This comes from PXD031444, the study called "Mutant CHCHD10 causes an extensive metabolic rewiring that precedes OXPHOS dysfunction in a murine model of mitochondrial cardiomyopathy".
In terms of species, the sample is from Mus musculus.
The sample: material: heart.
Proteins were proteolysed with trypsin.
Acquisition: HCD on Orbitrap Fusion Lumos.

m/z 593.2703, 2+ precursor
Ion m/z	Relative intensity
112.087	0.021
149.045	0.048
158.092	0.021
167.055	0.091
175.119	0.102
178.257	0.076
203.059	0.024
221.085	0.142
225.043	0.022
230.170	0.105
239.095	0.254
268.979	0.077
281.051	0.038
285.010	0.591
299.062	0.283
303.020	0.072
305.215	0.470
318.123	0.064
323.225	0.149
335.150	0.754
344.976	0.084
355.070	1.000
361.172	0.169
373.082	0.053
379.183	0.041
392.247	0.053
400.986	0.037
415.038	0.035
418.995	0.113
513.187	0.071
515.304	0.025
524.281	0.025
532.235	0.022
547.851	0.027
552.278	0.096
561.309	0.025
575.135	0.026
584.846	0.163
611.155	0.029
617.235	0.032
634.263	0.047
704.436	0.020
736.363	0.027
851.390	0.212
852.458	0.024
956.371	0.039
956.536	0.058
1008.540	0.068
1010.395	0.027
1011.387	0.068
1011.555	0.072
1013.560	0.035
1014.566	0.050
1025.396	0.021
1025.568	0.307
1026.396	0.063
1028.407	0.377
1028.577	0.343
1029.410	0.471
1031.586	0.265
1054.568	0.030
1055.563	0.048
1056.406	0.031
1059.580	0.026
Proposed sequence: (tmtpro)-SC(cam)PSDC(cam)R - high, 95%
Elemental formula: C39[13C]7H77N13[15N]2O17S2; Monoisotopic mass: 1184.5239 Da; Precursor error: +1.8 ppm; Explained intensity: 23%; Bonds covered: 5 of 6
Fragment annotation: 175.119: y1; 335.150: y2; 634.263: y5; 392.247: b1; 552.278: b2; 736.363: b4; 851.390: b5; 158.092: y1-NH3; 318.123: y2-NH3; 617.235: y5-NH3; 524.281: a2; 112.087: immonium R-NH3; 305.215: intact tag